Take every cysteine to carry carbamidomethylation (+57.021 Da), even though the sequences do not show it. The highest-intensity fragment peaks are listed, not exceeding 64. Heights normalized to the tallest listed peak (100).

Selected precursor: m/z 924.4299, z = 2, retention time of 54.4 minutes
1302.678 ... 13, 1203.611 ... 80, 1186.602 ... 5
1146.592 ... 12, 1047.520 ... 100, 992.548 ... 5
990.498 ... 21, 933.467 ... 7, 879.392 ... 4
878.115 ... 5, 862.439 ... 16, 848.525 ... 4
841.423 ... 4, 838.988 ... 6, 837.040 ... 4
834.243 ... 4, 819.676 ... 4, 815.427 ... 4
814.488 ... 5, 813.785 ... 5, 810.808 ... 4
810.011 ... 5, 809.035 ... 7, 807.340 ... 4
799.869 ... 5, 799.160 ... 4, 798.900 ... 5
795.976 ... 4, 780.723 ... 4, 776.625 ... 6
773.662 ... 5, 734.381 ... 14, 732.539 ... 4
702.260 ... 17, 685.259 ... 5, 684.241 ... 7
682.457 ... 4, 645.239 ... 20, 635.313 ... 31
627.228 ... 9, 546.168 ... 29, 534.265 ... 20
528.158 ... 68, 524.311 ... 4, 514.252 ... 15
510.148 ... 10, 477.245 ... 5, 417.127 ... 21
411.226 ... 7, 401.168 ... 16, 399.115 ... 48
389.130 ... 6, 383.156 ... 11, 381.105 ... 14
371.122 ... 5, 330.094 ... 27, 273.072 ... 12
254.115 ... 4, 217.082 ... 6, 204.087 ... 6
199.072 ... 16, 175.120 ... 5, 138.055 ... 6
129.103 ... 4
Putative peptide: (+27.99)-EDGSEVGVGGAQVTGSNTR, 0.90
Mods: formylation on the N-terminus | Theoretical neutral mass: 1846.8293 Da | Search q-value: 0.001 | Measured neutral mass: 1846.845 Da | Stretches of unproven order: E1-D2, G10-A11, S16-T18
Fragment annotation: y11 (1047.520), y13 (1203.611), b5-H2O (528.158), b4-H2O (399.115), y6 (635.313), b5 (546.168), b3 (330.094), b4 (417.127), y10 (990.498), b6 (645.239), y5 (534.265), b7 (702.260), int(SE-H2O) (199.072), y8 (862.439), y7 (734.381), y14 (1302.678), y12 (1146.592), b2 (273.072), b6-H2O (627.228), int(SE) (217.082), a4 (389.130), y1 (175.120), y4 (477.245)

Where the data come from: Species listed for the study: Homo sapiens and Mus musculus. Sample details: material: cortex; genotype: wild type; treatment: immunoprecipitation with anti-CUL3; time: adult; extract: immunoprecipitate. The digestion used trypsin. The spectra come from Q Exactive, and fragmentation was by HCD.